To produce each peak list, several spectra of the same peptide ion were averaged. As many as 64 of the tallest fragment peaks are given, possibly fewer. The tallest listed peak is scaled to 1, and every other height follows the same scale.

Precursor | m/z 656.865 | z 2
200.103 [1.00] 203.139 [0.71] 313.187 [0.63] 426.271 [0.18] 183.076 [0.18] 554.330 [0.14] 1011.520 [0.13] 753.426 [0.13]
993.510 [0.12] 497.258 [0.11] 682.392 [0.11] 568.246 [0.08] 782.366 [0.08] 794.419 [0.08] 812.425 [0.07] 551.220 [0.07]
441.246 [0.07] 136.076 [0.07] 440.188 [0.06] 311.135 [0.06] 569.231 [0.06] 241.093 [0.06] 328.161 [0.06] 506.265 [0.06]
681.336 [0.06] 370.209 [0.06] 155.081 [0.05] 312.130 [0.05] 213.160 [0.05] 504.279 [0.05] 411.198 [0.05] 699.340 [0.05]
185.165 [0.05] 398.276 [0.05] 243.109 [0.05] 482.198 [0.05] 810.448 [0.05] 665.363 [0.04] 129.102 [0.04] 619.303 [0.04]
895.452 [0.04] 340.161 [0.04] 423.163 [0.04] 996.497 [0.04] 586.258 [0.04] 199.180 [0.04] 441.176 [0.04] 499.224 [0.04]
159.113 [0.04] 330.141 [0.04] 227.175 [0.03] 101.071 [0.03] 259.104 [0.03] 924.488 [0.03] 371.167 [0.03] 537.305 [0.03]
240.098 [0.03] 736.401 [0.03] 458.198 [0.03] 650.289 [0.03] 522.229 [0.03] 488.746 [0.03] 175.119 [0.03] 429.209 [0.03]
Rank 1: AQIIQQAGNSVLA (confidence 99%)
PTMs: none
Chemical formula: C56H97N17O19
Calculated mass: 1311.7147 Da
Backbone bonds with an ion: 10 of 12
Taxon: Escherichia coli
Residues the ladder does not order: A1-Q2, L12-A13
Fragment matches:
y2	203.139
b2	200.103
b3	313.187
b4	426.271
b5	554.330
b6	682.392
b7	753.426
b8	810.448
b9	924.488
b10	1011.520
b2-NH3	183.076
b5-NH3	537.305
b6-NH3	665.363
b7-NH3	736.401
b10-H2O	993.510
a4	398.276
internal-VL-CO	185.165
internal-II-CO	199.180
internal-VL	213.160
internal-II	227.175
internal-GNS-H2O	241.093
internal-AGN	243.109
internal-GNS	259.104
internal-QQA	328.161
internal-AGNS	330.141
internal-IQQ	370.209
internal-QAGN	371.167
internal-IQQA	441.246
immonium Q	101.071

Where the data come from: Sample: Escherichia coli. Tandem mass spectra were obtained by HCD.